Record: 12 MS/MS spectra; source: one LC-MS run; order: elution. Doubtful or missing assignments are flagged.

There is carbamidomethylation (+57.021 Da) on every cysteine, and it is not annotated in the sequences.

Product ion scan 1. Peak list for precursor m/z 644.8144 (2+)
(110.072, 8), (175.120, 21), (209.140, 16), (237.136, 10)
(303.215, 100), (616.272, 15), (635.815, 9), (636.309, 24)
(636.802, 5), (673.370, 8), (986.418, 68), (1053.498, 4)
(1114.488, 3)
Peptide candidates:
#1 RTNEDGTPDKR	90%
Modifications: none; Elemental formula: C50H85N19O21; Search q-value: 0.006
Fragment matches:
(110.072, 8) ?, (175.120, 21) y1, (209.140, 16) ?, (237.136, 10) ?
(303.215, 100) y2, (616.272, 15) b5, (635.815, 9) prec-H2O(2+), (636.309, 24) prec-NH3(2+)
(636.802, 5) ?, (673.370, 8) y6, (986.418, 68) b9, (1053.498, 4) ?
(1114.488, 3) ?

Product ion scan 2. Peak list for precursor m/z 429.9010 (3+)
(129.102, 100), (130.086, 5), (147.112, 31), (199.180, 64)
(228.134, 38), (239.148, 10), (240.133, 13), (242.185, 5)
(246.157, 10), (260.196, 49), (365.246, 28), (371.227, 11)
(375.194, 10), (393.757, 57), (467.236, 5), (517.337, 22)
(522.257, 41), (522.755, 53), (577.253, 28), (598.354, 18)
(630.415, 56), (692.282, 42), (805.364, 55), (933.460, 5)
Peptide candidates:
#1 IIQKLDSDEAR	99%
Modifications: none; Elemental formula: C54H94N16O20; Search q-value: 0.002
Fragment matches:
(129.102, 100) ?, (130.086, 5) ?, (147.112, 31) ?, (199.180, 64) a2
(228.134, 38) ?, (239.148, 10) ?, (240.133, 13) ?, (242.185, 5) int. KL
(246.157, 10) y2, (260.196, 49) ?, (365.246, 28) ?, (371.227, 11) ?
(375.194, 10) y3, (393.757, 57) ?, (467.236, 5) y8(2+), (517.337, 22) ?
(522.257, 41) y9-H2O(2+), (522.755, 53) y9-NH3(2+), (577.253, 28) y5, (598.354, 18) ?
(630.415, 56) ?, (692.282, 42) y6, (805.364, 55) y7, (933.460, 5) y8

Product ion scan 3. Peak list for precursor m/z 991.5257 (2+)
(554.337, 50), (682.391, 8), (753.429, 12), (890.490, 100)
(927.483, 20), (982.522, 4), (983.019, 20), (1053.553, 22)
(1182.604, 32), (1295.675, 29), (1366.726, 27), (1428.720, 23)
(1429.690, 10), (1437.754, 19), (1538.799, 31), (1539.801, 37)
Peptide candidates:
#1 SDLKTAALEYHAQPRPGK	99%
Modifications: none; Elemental formula: C87H140N26O27; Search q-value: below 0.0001
Fragment matches:
(554.337, 50) y5, (682.391, 8) y6, (753.429, 12) y7, (890.490, 100) y8
(927.483, 20) ?, (982.522, 4) prec-H2O(2+), (983.019, 20) prec-NH3(2+), (1053.553, 22) y9
(1182.604, 32) y10, (1295.675, 29) y11, (1366.726, 27) y12, (1428.720, 23) b13
(1429.690, 10) ?, (1437.754, 19) y13, (1538.799, 31) y14, (1539.801, 37) y14 M+1

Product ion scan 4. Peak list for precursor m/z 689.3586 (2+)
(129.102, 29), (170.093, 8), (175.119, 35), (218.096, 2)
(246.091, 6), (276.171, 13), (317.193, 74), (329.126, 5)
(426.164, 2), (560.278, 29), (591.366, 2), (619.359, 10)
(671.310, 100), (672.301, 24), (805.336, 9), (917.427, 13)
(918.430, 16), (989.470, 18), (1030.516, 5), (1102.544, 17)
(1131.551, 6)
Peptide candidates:
#1 FKIAINGSQEDR	90%
Modifications: none; Elemental formula: C59H96N18O20; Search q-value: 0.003
Fragment matches:
(129.102, 29) ?, (170.093, 8) ?, (175.119, 35) y1, (218.096, 2) ?
(246.091, 6) ?, (276.171, 13) b2, (317.193, 74) ?, (329.126, 5) ?
(426.164, 2) ?, (560.278, 29) ?, (591.366, 2) ?, (619.359, 10) ?
(671.310, 100) ?, (672.301, 24) ?, (805.336, 9) y7, (917.427, 13) ?
(918.430, 16) y8, (989.470, 18) y9, (1030.516, 5) ?, (1102.544, 17) y10
(1131.551, 6) ?

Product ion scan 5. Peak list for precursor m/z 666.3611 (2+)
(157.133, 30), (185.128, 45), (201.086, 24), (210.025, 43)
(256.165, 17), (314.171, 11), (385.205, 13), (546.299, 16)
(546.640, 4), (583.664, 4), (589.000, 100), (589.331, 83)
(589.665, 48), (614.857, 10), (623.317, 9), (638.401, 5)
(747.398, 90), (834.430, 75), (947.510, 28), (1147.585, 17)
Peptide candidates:
#1 ALAELSPSTSLSR	90%
Modifications: none; Elemental formula: C56H98N16O21; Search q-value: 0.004
Fragment matches:
(157.133, 30) a2, (185.128, 45) b2, (201.086, 24) int. AE, (210.025, 43) ?
(256.165, 17) b3, (314.171, 11) int. LAE, (385.205, 13) b4, (546.299, 16) ?
(546.640, 4) ?, (583.664, 4) ?, (589.000, 100) ?, (589.331, 83) ?
(589.665, 48) ?, (614.857, 10) ?, (623.317, 9) ?, (638.401, 5) ?
(747.398, 90) y7, (834.430, 75) y8, (947.510, 28) y9, (1147.585, 17) y11

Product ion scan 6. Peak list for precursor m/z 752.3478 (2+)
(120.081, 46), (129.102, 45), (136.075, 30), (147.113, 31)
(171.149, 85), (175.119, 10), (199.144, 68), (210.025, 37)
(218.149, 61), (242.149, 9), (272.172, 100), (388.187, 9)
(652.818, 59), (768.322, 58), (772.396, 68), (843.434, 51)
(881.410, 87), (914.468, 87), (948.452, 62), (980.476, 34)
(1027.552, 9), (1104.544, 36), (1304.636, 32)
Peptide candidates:
#1 SGFTMVLHDDEPR	90%
Modifications: none; Elemental formula: C64H98N18O22S; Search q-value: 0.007
Fragment matches:
(120.081, 46) immonium F, (129.102, 45) ?, (136.075, 30) ?, (147.113, 31) ?
(171.149, 85) ?, (175.119, 10) y1, (199.144, 68) ?, (210.025, 37) ?
(218.149, 61) ?, (242.149, 9) ?, (272.172, 100) y2, (388.187, 9) ?
(652.818, 59) ?, (768.322, 58) y6, (772.396, 68) ?, (843.434, 51) ?
(881.410, 87) y7, (914.468, 87) ?, (948.452, 62) ?, (980.476, 34) y8
(1027.552, 9) ?, (1104.544, 36) ?, (1304.636, 32) ?
Further peaks fit a co-eluting peptide: QLYAIAAPDASVQR/2 at m/z 751.90, with b2 at 242.149, y7 at 772.396, y8 at 843.434, y9 at 914.468, y10 at 1027.552

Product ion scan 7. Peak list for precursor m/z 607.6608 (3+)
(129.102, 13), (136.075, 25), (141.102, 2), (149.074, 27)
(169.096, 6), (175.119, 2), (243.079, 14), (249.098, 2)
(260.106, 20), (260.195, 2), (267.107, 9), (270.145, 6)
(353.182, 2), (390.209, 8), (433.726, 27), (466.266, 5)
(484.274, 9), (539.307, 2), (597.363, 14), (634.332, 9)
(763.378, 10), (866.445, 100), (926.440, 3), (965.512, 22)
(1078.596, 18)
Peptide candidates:
#1 MQPATTLLVPTEHVQR	90%
Modifications: none; Elemental formula: C79H133N23O24S; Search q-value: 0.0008
Fragment matches:
(129.102, 13) ?, (136.075, 25) ?, (141.102, 2) int. PA-CO, (149.074, 27) ?
(169.096, 6) int. PA, (175.119, 2) y1, (243.079, 14) b2-NH3, (249.098, 2) int. EH-H2O
(260.106, 20) b2, (260.195, 2) ?, (267.107, 9) int. EH, (270.145, 6) int. PAT
(353.182, 2) ?, (390.209, 8) ?, (433.726, 27) y7(2+), (466.266, 5) ?
(484.274, 9) int. PATTL, (539.307, 2) y4, (597.363, 14) int. PATTLL, (634.332, 9) ?
(763.378, 10) ?, (866.445, 100) y7, (926.440, 3) ?, (965.512, 22) y8
(1078.596, 18) y9

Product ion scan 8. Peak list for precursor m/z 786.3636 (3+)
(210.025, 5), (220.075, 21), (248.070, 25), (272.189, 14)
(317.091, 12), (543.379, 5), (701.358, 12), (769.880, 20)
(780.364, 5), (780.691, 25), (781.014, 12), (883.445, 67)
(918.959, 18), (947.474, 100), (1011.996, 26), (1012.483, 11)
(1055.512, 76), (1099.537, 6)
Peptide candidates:
#1 CSSEGAGGLHGLEEEGEDIRVR	90%
Modifications: only the fixed ones; Elemental formula: C94H153N31O38S; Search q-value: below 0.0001
Fragment matches:
(210.025, 5) ?, (220.075, 21) a2, (248.070, 25) b2, (272.189, 14) y4(2+)
(317.091, 12) b3-H2O, (543.379, 5) ?, (701.358, 12) y12(2+), (769.880, 20) y13(2+)
(780.364, 5) prec-H2O(3+), (780.691, 25) prec-NH3(3+), (781.014, 12) ?, (883.445, 67) y16(2+)
(918.959, 18) y17(2+), (947.474, 100) y18(2+), (1011.996, 26) y19(2+), (1012.483, 11) ?
(1055.512, 76) y20(2+), (1099.537, 6) ?

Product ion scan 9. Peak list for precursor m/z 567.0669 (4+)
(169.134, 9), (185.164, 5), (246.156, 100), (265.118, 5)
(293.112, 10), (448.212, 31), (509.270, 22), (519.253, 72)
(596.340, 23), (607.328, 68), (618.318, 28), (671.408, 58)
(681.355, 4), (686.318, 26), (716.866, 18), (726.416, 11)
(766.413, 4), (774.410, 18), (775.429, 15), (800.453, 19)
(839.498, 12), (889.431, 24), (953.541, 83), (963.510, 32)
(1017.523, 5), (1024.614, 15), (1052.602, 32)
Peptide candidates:
#1 VLIREDLNVPVKDGVVASDAR	99%
Modifications: none; Elemental formula: C98H169N29O32; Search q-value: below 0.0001
Fragment matches:
(169.134, 9) ?, (185.164, 5) a2, (246.156, 100) y2, (265.118, 5) ?
(293.112, 10) ?, (448.212, 31) y4, (509.270, 22) y10(2+), (519.253, 72) y5
(596.340, 23) int. PVKDGV, (607.328, 68) y12(2+), (618.318, 28) y6, (671.408, 58) ?
(681.355, 4) ?, (686.318, 26) ?, (716.866, 18) ?, (726.416, 11) b6
(766.413, 4) ?, (774.410, 18) y8, (775.429, 15) ?, (800.453, 19) ?
(839.498, 12) b7, (889.431, 24) y9, (953.541, 83) b8, (963.510, 32) ?
(1017.523, 5) y10, (1024.614, 15) a9, (1052.602, 32) b9

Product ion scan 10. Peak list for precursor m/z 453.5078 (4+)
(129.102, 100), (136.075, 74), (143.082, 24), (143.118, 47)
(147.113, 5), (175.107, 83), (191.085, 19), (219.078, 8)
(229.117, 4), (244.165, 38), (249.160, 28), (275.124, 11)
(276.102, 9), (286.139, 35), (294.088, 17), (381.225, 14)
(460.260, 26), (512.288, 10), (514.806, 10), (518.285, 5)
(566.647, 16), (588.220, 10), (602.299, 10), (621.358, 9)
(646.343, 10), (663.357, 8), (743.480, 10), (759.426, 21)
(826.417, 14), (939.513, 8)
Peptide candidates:
#1 IYGVHAVQALLQHHPK	99%
Modifications: none; Elemental formula: C84H131N25O20; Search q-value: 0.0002
Fragment matches:
(129.102, 100) y1-H2O, (136.075, 74) immonium Y, (143.082, 24) ?, (143.118, 47) ?
(147.113, 5) y1, (175.107, 83) ?, (191.085, 19) ?, (219.078, 8) ?
(229.117, 4) ?, (244.165, 38) y2, (249.160, 28) a2, (275.124, 11) ?
(276.102, 9) ?, (286.139, 35) ?, (294.088, 17) ?, (381.225, 14) y3
(460.260, 26) y12(3+), (512.288, 10) y14(3+), (514.806, 10) ?, (518.285, 5) y4
(566.647, 16) y15(3+), (588.220, 10) ?, (602.299, 10) ?, (621.358, 9) y11(2+)
(646.343, 10) y5, (663.357, 8) ?, (743.480, 10) ?, (759.426, 21) y6
(826.417, 14) ?, (939.513, 8) b9

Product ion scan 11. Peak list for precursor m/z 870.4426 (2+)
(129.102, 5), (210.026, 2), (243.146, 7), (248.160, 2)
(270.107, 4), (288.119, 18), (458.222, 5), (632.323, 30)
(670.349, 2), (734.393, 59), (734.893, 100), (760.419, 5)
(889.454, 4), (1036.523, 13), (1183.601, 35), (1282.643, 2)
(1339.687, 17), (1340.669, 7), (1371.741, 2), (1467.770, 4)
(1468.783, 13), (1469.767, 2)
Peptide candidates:
#1 ADTLGVFFEKPGTETK	99%
Modifications: none; Elemental formula: C79H122N18O26; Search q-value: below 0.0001
Fragment matches:
(129.102, 5) y1-H2O, (210.026, 2) ?, (243.146, 7) ?, (248.160, 2) y2
(270.107, 4) b3-H2O, (288.119, 18) b3, (458.222, 5) b5, (632.323, 30) y6
(670.349, 2) y12(2+), (734.393, 59) ?, (734.893, 100) ?, (760.419, 5) y7
(889.454, 4) y8, (1036.523, 13) y9, (1183.601, 35) y10, (1282.643, 2) y11
(1339.687, 17) y12, (1340.669, 7) ?, (1371.741, 2) ?, (1467.770, 4) ?
(1468.783, 13) ?, (1469.767, 2) ?

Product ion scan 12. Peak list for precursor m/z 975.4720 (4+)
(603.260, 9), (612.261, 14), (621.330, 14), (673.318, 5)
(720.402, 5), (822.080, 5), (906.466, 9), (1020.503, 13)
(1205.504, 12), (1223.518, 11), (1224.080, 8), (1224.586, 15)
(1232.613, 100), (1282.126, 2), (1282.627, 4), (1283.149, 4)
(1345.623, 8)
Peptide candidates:
#1 SIGDGQGETYNTLVPAIENDRIYASDVNGEVFALDR	60%
Fragment matches:
(603.260, 9) ?, (612.261, 14) ?, (621.330, 14) y5, (673.318, 5) ?
(720.402, 5) y6, (822.080, 5) y22(3+), (906.466, 9) y8, (1020.503, 13) y9
(1205.504, 12) b12-H2O, (1223.518, 11) b12, (1224.080, 8) y22-NH3(2+), (1224.586, 15) y22-NH3(2+) M+1
(1232.613, 100) y22(2+), (1282.126, 2) y23(2+), (1282.627, 4) y23(2+) M+1, (1283.149, 4) ?
(1345.623, 8) ?

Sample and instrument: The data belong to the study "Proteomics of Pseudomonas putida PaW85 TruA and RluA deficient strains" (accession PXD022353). Sample species: Pseudomonas putida KT2440. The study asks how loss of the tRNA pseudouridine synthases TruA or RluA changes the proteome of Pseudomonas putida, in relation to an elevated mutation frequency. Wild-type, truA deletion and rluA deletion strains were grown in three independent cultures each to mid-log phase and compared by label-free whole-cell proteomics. Sample conditions: strain: PaW85 (KT2440 isogenic); material: whole cells; genotype: truA deletion; medium: M9 glucose + casamino acids; time: mid-log phase. Digestion of the proteins employed trypsin. Spectra from LTQ Orbitrap XL.